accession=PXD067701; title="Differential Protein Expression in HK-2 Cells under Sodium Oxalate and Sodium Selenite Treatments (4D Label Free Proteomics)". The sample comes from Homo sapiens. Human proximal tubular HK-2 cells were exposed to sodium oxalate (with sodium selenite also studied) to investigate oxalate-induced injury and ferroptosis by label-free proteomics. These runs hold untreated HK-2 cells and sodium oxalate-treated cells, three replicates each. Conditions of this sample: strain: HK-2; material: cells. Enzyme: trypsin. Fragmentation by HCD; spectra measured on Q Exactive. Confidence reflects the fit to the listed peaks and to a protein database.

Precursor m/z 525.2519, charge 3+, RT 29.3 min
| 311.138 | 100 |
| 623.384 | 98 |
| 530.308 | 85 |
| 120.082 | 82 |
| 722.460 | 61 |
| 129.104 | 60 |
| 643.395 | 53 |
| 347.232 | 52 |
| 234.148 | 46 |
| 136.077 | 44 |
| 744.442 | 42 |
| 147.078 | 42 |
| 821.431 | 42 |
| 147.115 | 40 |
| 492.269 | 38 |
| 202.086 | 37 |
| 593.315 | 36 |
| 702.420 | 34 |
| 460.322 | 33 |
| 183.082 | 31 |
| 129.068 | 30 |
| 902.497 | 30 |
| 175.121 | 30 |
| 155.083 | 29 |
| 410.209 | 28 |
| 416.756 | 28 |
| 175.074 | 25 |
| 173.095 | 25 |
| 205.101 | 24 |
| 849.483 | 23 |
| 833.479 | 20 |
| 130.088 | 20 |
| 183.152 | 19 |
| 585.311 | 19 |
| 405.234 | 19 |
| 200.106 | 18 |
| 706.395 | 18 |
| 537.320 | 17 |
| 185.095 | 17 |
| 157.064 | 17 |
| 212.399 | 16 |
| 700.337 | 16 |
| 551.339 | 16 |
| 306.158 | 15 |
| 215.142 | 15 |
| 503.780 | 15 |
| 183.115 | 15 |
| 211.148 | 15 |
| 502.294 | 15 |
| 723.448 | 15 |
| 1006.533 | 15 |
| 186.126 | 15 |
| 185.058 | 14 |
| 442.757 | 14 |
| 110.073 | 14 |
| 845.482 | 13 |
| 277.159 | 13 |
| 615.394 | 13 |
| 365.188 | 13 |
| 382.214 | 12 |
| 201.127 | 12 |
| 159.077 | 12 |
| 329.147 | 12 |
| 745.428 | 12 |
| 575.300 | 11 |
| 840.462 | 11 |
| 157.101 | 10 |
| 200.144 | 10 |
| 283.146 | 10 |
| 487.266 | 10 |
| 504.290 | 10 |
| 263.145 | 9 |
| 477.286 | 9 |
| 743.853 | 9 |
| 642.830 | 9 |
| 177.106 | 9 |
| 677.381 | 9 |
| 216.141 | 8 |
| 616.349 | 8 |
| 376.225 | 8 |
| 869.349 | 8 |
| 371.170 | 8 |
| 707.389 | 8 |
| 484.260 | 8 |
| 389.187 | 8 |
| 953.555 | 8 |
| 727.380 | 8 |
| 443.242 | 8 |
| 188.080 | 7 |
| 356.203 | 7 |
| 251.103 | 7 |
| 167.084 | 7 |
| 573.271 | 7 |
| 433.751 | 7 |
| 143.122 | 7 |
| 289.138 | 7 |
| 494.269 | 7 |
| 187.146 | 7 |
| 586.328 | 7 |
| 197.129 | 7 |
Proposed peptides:
1. SSDDYGKDLTSVMR (99%)
PTMs: none; Bonds covered: 12 of 13; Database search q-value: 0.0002; Species: Homo sapiens; Precursor neutral mass: 1572.734 Da; Cleavage: one end was not made by the enzyme; Order not shown by the fragments: G6-K7
Fragment assignments: {"136.077": "imm(Y)", "147.078": "a2", "821.431": "y7", "492.269": "y4", "593.315": "y5", "175.121": "y1", "175.074": "b2", "585.311": "y10^2", "405.234": "y3", "706.395": "y6", "157.064": "b2-H2O", "700.337": "y12^2", "306.158": "y2", "503.780": "y9^2", "1006.533": "y9", "575.300": "y5-H2O", "743.853": "y13^2", "642.830": "y11^2", "289.138": "y2-NH3"}